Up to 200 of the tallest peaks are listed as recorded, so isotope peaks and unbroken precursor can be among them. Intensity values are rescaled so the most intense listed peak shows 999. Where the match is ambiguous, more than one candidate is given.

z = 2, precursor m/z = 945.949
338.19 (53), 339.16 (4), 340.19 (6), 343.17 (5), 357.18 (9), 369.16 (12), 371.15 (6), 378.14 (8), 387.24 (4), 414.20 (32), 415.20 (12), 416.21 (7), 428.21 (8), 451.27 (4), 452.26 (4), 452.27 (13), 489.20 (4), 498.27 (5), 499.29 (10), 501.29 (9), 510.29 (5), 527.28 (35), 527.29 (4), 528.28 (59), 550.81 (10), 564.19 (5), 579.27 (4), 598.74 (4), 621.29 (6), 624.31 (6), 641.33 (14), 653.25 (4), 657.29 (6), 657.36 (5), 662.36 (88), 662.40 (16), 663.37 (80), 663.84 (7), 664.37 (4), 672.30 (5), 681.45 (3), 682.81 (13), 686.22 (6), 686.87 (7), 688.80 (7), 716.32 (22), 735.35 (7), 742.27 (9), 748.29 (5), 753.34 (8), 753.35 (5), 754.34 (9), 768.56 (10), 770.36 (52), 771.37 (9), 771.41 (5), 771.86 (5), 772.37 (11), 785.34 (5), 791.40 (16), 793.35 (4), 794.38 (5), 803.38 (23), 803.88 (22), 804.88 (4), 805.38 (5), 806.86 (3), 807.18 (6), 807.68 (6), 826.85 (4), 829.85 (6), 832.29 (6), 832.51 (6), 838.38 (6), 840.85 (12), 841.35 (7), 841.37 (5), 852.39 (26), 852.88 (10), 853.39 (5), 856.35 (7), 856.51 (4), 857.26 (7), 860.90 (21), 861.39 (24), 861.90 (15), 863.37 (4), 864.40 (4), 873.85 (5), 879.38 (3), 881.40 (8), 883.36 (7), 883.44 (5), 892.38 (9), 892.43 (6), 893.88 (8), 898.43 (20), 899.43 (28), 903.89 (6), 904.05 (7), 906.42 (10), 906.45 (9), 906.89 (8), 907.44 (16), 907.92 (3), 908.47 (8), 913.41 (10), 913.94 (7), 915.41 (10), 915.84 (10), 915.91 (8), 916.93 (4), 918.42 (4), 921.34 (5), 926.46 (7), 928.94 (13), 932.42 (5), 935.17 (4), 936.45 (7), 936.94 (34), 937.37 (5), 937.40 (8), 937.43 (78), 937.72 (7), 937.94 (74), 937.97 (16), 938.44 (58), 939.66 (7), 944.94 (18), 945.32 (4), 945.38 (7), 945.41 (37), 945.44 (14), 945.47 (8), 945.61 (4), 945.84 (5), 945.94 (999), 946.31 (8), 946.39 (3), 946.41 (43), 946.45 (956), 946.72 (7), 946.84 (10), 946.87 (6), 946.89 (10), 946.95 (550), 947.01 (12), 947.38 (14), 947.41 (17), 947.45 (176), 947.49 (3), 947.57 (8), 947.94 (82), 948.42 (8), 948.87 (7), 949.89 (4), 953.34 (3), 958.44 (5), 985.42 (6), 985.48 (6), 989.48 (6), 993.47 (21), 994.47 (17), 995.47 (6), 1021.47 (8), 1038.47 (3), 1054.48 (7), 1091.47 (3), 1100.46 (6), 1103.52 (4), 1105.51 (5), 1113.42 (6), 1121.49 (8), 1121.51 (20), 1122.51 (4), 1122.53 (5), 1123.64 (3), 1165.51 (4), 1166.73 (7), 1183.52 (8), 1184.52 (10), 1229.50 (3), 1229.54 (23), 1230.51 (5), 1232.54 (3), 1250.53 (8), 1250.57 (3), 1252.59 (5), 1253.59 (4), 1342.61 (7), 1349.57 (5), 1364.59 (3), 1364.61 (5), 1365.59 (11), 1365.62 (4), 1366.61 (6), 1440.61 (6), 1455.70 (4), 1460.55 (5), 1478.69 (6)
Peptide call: AVDQLNEQSS[Formyl]EPNIYR
How sure: favoured, 70%
Runners-up: AVDQLNEQS[Formyl]SEPNIYR - outside chance, 15%
The fragments leave the site open.
Protein match: Cathelicidin-1 (CATHL1, P22226) | Location: 41-56 | Measured neutral mass: 1889.883 Da
Fragment matches, taking the likeliest candidate: 338.19 [y2], 357.18 [internal-DQL], 414.20 [b4], 451.27 [y3], 499.29 [a5], 527.28 [b5], 624.31 [b6-NH3], 641.33 [b6], 662.36 [y5], 682.81 [y11^2+], 753.34 [b7-NH3], 770.36 [b7], 771.37 [b7 isotope], 791.40 [y6], 794.38 [y13-H2O^2+], 803.38 [y13^2+], 803.88 [y13^2+ isotope], 852.39 [y14-NH3^2+], 860.90 [y14^2+], 861.39 [y14^2+ isotope], 861.90 [y14^2+ 2nd isotope], 881.40 [b8-NH3], 898.43 [b8], 906.42 [y7], 936.94 [prec-H2O^2+], 937.43 [prec-NH3^2+], 937.94 [prec-NH3^2+ isotope], 938.44 [prec-NH3^2+ 2nd isotope], 945.94 [prec^2+], 985.48 [b9], 993.47 [y8], 994.47 [y8 isotope], 995.47 [y8 2nd isotope], 1103.52 [y9-H2O], 1121.51 [y9], 1122.51 [y9 isotope], 1229.54 [b11], 1232.54 [y10-H2O], 1250.57 [y10], 1364.61 [y11], 1365.62 [y11 isotope], 1366.61 [y11 2nd isotope], 1440.61 [b13]

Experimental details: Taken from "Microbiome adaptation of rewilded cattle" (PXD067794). Sample species: Bos taurus. Recorded for this sample: material: feces; setting: rewilded free-ranging herd, forest and coastal foraging; extract: microbial cell protein, in-gel tryptic digest. Peptides were generated by digestion with trypsin. The instrument used was timsTOF Pro.